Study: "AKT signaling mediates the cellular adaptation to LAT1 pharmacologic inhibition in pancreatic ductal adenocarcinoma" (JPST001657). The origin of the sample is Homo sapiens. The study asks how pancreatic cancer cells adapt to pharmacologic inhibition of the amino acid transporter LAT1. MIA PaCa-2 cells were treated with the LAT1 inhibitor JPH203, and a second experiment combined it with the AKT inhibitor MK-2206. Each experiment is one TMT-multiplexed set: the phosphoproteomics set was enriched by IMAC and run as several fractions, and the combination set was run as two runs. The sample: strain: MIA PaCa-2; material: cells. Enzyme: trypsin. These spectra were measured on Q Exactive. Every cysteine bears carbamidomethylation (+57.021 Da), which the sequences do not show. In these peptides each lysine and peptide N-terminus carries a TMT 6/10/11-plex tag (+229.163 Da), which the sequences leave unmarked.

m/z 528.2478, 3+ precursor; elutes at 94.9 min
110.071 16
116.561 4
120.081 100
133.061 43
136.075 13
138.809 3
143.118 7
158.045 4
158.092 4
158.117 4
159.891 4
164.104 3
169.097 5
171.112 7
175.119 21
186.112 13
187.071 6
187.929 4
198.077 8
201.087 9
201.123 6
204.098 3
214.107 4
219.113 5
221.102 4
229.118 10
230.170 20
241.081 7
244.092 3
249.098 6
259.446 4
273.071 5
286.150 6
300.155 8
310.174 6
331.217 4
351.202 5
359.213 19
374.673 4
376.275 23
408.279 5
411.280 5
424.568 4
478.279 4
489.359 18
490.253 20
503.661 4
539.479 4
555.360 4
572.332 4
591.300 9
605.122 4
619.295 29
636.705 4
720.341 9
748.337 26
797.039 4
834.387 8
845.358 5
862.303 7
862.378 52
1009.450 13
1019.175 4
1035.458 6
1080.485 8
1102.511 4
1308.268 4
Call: EMEENFAVEAAN - 99%
PTMs: only the fixed ones; Elemental formula: C64[13C]4H104N15[15N]O25S; Theoretical neutral mass: 1581.7184 Da; Explained intensity: 62%; Cleavages seen: 9 of 11; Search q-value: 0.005; From protein: Vimentin (VIM, P08670); Position in protein: 346-357; Protein's organism: Homo sapiens; Precursor neutral mass: 1581.722 Da
Ion assignments: 120.081 imm(F) | 133.061 y1 | 143.118 AV-CO internal | 171.112 AV internal | 187.071 y2-NH3 | 201.087 EA internal | 201.123 VE-CO internal | 204.098 y2 | 219.113 FA internal | 229.118 VE internal | 230.170 whole tag | 244.092 EN internal | 300.155 AVE internal | 331.217 a1 | 359.213 b1 | 490.253 b2 | 591.300 a3 | 619.295 b3 | 720.341 a4 | 748.337 b4 | 834.387 a5 | 845.358 b5-NH3 | 862.378 b5 | 1009.450 b6 | 1080.485 b7